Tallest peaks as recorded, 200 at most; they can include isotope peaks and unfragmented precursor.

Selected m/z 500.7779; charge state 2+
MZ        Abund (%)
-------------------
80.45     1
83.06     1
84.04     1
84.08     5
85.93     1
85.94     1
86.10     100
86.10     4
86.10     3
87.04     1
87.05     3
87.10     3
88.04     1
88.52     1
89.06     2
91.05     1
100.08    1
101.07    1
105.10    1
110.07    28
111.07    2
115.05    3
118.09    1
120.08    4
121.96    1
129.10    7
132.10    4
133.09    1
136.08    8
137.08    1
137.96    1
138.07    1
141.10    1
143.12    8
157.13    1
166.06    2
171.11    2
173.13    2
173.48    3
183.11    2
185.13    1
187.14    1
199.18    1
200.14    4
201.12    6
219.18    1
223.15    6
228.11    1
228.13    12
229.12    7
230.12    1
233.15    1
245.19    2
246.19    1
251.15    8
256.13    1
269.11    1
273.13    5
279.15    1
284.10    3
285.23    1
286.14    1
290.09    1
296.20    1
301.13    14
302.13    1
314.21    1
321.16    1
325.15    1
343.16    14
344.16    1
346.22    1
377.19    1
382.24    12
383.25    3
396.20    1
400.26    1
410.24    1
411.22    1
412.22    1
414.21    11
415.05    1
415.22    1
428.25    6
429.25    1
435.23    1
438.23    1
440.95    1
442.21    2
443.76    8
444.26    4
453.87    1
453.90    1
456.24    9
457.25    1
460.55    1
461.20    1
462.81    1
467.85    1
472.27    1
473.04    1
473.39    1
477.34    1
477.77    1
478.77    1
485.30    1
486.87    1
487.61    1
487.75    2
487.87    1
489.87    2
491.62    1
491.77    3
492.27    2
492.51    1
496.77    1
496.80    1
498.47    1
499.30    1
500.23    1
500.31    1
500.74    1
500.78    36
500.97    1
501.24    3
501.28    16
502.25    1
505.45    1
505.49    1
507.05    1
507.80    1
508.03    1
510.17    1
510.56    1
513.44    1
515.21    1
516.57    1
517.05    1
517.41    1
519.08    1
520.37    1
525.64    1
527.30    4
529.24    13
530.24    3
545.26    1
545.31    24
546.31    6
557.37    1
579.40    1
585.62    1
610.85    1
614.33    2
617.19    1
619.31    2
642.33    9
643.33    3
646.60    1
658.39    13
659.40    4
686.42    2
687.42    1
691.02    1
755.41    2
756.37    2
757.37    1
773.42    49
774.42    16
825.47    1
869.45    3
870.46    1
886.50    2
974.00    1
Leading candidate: GGIDIYHLL
Confidence: firm, 99%
Modified residues: none
Elemental formula: C47H73N11O13
Backbone bonds with an ion: 8 of 8
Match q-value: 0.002
Protein match: F-box only protein 8 (FBXO8, Q9NRD0)
Observed mass: 999.541 Da
Annotated peaks: y_1+ +L 132.10 | y_2+ +L 245.19 | y_3+ +H 382.24 | y_4+ +Y 545.31 | y_5+ +I 658.39 | y_6+ +D 773.42 | y_7+ +I 886.50 | y_7++ 443.76 | y_8++ +G 472.27 | b_2+ +GG 115.05 | b_3+ +I 228.13 | b_4+ +D 343.16 | b_5+ +I 456.24 | b_6+ +Y 619.31 | b_7+ +H 756.37 | b_8+ +L 869.45 | b_8++ 435.23 | y_4-H2O+ 527.30 | y_6-H2O+ 755.41 | b_4-H2O+ 325.15 | b_5-H2O+ 438.23 | a_2+ 87.05 | a_3+ 200.14 | a_5+ 428.25 | p-H2O++ 491.77 | p++ 500.78 | GI-CO internal 143.12 | GI internal 171.11 | ID-CO internal 201.12 | HL-CO internal 223.15 | ID internal 229.12 | HL internal 251.15 | YH-CO internal 273.13 | GID internal 286.14 | YH internal 301.13 | IYH internal 414.21 | DIYH internal 529.24 | imm. L/I 86.10 | imm. D 88.04 | imm. H 110.07 | imm. Y 136.08 | imm. H isotope 111.07 | imm. Y isotope 137.08 | ID internal isotope 230.12 | y_2+ isotope 246.19 | YH internal isotope 302.13 | b_4+ isotope 344.16 | y_3+ isotope 383.25 | IYH internal isotope 415.22 | a_5+ isotope 429.25 | y_7++ isotope 444.26 | b_5+ isotope 457.25 | p-H2O++ isotope 492.27 | p++ isotope 501.28 | DIYH internal isotope 530.24 | y_4+ isotope 546.31 | y_5+ isotope 659.40 | b_7+ isotope 757.37 | y_6+ isotope 774.42 | b_8+ isotope 870.46

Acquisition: Taxonomy: Homo sapiens. The sample: run type: fraction series; strain: SK-N-MC expressing HLA-A*02:01; material: cells; health: Ewing sarcoma; treatment: interferon gamma; dose: 100 IU/mL; time: 24 h; extract: HLA class I peptides (bb7.2 immunoprecipitation); fraction: 5. Digestion: none; peptides measured without protease treatment. Fragmentation: HCD; instrument: Orbitrap Fusion.